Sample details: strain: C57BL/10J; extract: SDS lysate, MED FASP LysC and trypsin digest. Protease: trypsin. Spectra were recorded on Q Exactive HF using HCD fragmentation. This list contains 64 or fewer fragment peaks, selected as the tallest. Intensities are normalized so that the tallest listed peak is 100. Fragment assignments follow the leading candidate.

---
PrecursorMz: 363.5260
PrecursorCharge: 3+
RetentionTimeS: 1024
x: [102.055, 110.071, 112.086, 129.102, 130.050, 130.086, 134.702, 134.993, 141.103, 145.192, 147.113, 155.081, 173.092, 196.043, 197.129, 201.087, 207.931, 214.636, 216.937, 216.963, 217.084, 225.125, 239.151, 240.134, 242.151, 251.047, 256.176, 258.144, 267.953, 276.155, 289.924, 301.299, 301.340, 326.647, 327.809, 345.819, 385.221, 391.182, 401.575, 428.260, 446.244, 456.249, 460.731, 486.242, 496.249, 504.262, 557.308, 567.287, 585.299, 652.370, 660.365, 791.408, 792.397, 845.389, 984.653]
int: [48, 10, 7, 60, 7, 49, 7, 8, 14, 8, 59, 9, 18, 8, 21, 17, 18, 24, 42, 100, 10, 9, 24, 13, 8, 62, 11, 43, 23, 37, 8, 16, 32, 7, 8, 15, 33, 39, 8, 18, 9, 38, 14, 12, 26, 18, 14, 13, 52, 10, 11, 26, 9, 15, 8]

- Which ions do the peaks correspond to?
  y(1)-H2O = 129.102, y(1) = 147.113, b(5) = 585.299, y(1)-NH3 = 130.086, imm(E) = 102.055, y(2)-H2O = 258.144, y(3) = 391.182, y(2) = 276.155, b(3) = 385.221, b(2)-NH3 = 239.151, y(4) = 504.262, b(5)-H2O = 567.287, y(8)-H2O 2+ = 486.242, b(2) = 256.176, imm(R-NH3) = 112.086

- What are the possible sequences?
  VREAELDEK
Probability: 99%